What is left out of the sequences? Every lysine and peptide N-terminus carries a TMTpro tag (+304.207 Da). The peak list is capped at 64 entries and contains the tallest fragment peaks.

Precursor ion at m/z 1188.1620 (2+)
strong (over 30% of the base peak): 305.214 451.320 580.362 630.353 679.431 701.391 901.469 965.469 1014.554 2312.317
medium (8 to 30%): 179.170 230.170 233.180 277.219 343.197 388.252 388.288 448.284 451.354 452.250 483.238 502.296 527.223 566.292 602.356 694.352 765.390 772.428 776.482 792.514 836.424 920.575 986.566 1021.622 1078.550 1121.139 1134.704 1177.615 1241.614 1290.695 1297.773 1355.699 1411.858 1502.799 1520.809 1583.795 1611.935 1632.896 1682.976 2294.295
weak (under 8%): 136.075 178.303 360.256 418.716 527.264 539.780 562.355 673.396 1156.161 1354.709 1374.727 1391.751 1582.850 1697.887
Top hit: M[Oxidation]NQAAELYLTQIVEK
Confidence in the match: 0.99
Other possibilities: none in contention
PTMs: oxidation on M1
Theoretical neutral mass: 2374.3063 Da
Share of listed intensity explained: 67%
Bonds covered: 14 of 14
Measured neutral mass: 2374.309 Da
Fragment annotation:
136.075,imm Y
305.214,cleaved tag
343.197,int(LTQ)
451.320,y1
452.250,b1
502.296,b2-CH4SO
562.355,y2-H2O
566.292,b2
580.362,y2
630.353,b3-CH4SO
679.431,y3
694.352,b3
701.391,b4-CH4SO
765.390,b4
772.428,b5-CH4SO
792.514,y4
836.424,b5
901.469,b6-CH4SO
920.575,y5
965.469,b6
1014.554,b7-CH4SO
1021.622,y6
1078.550,b7
1134.704,y7
1156.161,p-CH4SO 2+
1177.615,b8-CH4SO
1241.614,b8
1290.695,b9-CH4SO
1297.773,y8
1354.709,b9
1391.751,b10-CH4SO
1583.795,b11
1632.896,b12-CH4SO

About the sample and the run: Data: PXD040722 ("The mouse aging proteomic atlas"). Taxon: Mus musculus. Experimental condition: strain: C57BL/6J; genotype: wild type; mixed in run: ages 6, 15, 24 and 30 months. The protein sample was treated with trypsin for digestion. Which instrument? Orbitrap Fusion Lumos.